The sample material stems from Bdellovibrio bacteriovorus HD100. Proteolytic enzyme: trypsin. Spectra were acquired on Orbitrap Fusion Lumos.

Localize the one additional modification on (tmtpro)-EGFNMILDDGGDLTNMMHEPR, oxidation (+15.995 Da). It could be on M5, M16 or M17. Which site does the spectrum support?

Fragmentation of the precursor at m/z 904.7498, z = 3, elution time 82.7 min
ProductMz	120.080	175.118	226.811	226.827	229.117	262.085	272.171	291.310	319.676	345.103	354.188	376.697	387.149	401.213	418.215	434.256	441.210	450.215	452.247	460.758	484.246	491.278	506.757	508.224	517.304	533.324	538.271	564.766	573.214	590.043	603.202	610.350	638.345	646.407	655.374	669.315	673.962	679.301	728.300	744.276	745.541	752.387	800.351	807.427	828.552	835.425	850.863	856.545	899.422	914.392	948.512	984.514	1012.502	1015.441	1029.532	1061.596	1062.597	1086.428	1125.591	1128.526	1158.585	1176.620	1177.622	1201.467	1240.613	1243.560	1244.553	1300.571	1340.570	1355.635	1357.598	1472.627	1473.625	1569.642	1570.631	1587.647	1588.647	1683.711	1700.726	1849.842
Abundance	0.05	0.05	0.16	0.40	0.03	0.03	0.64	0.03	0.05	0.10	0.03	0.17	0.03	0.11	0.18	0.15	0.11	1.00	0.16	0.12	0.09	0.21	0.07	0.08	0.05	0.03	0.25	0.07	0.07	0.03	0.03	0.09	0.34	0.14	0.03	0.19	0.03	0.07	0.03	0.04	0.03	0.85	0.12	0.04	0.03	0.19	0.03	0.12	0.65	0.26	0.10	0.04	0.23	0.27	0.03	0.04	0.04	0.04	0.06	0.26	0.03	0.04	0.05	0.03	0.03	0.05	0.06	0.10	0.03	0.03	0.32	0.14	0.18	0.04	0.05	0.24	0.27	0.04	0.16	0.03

The modified site is M5, giving (tmtpro)-EGFNM(ox)ILDDGGDLTNMMHEPR. The assignment to M5 agrees with b5 at 899.422, y8 at 1015.441 and y12 at 1357.598, while the assignment to M16 does not. There is a fit between b5 at 899.422, y8 at 1015.441 and y12 at 1357.598 and M5, and none between b5 at 899.422, y8 at 1015.441 and y12 at 1357.598 and M17.

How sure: 0.99
Labelled peaks:
* 120.080 = immonium F
* 175.118 = y1
* 229.117 = int LD
* 262.085 = int NM(ox)
* 272.171 = y2
* 345.103 = int DDGG
* 401.213 = y3
* 434.256 = b1
* 491.278 = b2
* 508.224 = y8 2+
* 538.271 = y4
* 564.766 = y9 2+
* 610.350 = a3
* 638.345 = b3
* 669.315 = y5
* 679.301 = y12 2+
* 728.300 = y13-NH3 2+
* 752.387 = b4
* 800.351 = y6
* 835.425 = b5-CH4SO
* 850.863 = y15 2+
* 899.422 = b5
* 914.392 = y7
* 948.512 = b6-CH4SO
* 984.514 = a6
* 1012.502 = b6
* 1015.441 = y8
* 1061.596 = b7-CH4SO
* 1062.597 = b7-CH4SO isotope
* 1125.591 = b7
* 1128.526 = y9
* 1176.620 = b8-CH4SO
* 1177.622 = b8-CH4SO isotope
* 1240.613 = b8
* 1243.560 = y10
* 1244.553 = y10 isotope
* 1300.571 = y11
* 1340.570 = y12-NH3
* 1355.635 = b9
* 1357.598 = y12
* 1472.627 = y13
* 1473.625 = y13 isotope
* 1569.642 = y14-H2O
* 1570.631 = y14-NH3
* 1587.647 = y14
* 1588.647 = y14 isotope
* 1683.711 = y15-NH3
* 1700.726 = y15